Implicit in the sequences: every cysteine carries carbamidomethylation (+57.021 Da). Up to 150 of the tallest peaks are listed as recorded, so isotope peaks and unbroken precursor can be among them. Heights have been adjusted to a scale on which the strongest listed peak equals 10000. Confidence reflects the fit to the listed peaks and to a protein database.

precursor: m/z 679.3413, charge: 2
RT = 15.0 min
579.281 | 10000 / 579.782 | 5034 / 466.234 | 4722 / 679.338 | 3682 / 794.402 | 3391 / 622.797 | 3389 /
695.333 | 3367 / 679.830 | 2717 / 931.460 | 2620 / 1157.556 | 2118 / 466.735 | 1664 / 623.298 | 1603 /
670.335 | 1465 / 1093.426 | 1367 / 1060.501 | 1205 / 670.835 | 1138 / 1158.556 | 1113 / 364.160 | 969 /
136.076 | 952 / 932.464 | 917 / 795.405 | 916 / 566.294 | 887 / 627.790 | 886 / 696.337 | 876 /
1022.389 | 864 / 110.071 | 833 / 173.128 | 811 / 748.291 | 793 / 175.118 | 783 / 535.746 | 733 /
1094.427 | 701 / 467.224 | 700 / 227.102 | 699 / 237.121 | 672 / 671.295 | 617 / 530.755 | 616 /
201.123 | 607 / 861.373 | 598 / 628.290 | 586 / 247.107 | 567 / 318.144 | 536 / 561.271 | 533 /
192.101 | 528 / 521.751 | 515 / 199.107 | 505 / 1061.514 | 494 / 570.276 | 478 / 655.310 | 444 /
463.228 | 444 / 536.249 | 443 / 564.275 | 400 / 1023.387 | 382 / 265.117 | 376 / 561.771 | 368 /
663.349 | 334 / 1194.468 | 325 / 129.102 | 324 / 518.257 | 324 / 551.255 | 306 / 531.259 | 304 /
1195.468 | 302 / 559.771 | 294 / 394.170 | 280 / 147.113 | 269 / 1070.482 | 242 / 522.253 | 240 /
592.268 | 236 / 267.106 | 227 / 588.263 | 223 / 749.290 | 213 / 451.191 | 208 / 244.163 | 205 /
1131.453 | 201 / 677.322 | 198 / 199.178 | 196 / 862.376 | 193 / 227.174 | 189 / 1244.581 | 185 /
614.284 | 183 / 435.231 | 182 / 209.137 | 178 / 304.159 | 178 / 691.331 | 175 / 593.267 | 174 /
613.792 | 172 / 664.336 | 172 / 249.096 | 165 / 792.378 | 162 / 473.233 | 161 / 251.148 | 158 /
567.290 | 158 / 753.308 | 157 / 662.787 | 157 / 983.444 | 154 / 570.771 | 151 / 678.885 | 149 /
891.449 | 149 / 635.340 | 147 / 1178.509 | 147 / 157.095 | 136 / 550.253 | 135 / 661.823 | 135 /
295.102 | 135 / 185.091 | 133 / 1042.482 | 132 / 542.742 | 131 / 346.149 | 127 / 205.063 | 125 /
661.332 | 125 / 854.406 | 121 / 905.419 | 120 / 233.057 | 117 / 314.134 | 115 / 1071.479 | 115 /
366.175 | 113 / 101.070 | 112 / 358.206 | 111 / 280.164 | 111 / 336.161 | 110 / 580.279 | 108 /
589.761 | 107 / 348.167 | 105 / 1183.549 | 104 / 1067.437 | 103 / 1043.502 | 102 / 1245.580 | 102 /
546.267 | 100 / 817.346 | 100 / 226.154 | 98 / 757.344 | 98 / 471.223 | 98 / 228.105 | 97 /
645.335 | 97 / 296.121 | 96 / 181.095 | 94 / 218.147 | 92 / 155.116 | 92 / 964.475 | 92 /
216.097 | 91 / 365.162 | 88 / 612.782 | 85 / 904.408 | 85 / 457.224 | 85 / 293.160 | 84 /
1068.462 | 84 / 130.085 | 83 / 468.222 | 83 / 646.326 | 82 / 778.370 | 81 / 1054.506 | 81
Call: LSPEHVEVYER - 99%
Modifications: none
Elemental formula: C60H92N16O20
Theoretical neutral mass: 1356.6674 Da
Intensity explained: 72%
Cleavages seen: 10 of 10
Observed mass: 1356.668 Da
Order not shown by the fragments: none
Peaks accounted for:
imm H 110.071
imm Y 136.076
internal SP-CO 157.095
a2 173.128
y1 175.118
internal SP 185.091
internal PE-CO 199.107
b2 201.123
internal PE 227.102
internal PE isotope 228.105
internal EH-H2O 249.096
internal EH 267.106
b3-H2O 280.164
internal SPE-H2O 296.121
y2 304.159
internal SPE 314.134
internal PEH-H2O 346.149
y5++ 348.167
internal PEH 364.160
internal PEH isotope 365.162
internal EHV 366.175
internal SPEH 451.191
y7-H2O++ 457.224
internal PEHV 463.228
y7++ 466.234
y7++ isotope 466.735
y3 467.224
y8-H2O++ 521.751
y8-H2O++ isotope 522.253
y8++ 530.755
y8++ isotope 531.259
b5-H2O 546.267
b5 564.275
y4 566.294
y9-H2O++ 570.276
y9++ 579.281
y9++ isotope 579.782
y9++ 2nd isotope 580.279
internal PEHVE 592.268
internal PEHVE isotope 593.267
y10-H2O++ 613.792
y10-NH3++ 614.284
y10++ 622.797
y10++ isotope 623.298
b6-H2O 645.335
b6 663.349
prec-H2O++ 670.335
prec-H2O++ isotope 670.835
y5-H2O 677.322
prec++ 679.338
y5 695.333
y5 isotope 696.337
b7 792.378
y6 794.402
y6 isotope 795.405
b8 891.449
y7 931.460
y7 isotope 932.464
y8-H2O 1042.482
y8 1060.501
y9 1157.556
y9 isotope 1158.556
b10 1183.549
y10 1244.581
y10 isotope 1245.580

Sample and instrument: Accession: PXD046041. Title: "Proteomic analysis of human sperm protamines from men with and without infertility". The sample was prepared from Homo sapiens. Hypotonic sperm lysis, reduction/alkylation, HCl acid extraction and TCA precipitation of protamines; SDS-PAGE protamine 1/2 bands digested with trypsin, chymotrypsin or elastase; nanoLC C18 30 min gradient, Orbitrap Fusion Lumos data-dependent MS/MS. Recorded for this sample: material: sperm; extract: acid-extracted protamines, gel bands of protamine 1 and 2. For digestion, trypsin was used. Analysis was carried out on Orbitrap Fusion Lumos.